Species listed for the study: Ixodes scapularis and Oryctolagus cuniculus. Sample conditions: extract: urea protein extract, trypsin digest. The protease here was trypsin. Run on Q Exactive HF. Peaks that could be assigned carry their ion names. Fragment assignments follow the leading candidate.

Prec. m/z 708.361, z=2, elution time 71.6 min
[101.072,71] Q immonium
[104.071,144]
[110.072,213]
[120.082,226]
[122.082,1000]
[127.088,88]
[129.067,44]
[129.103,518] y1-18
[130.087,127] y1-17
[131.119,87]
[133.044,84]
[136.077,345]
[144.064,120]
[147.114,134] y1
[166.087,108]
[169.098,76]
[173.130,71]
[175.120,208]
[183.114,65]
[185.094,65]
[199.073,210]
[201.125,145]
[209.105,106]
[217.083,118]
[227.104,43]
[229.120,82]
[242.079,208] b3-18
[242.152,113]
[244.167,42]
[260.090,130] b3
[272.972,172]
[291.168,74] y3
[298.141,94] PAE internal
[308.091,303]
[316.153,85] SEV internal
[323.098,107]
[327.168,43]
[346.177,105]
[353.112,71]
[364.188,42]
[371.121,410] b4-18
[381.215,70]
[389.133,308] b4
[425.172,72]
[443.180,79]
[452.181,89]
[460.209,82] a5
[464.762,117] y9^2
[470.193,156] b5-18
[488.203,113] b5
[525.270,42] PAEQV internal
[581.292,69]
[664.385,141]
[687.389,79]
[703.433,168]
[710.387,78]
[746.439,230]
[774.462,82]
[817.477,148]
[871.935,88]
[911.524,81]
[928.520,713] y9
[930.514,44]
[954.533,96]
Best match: DGSEVPAEQVLSGK
Chance of being right: 90%
Modified residues: none; Molecular formula: C59H98N16O24; Share of listed intensity explained: 35%; Backbone bonds with an ion: 5 of 13; Measured neutral mass: 1414.707 Da; Order taken from the database: D1-S3, P6-L11, S12-G13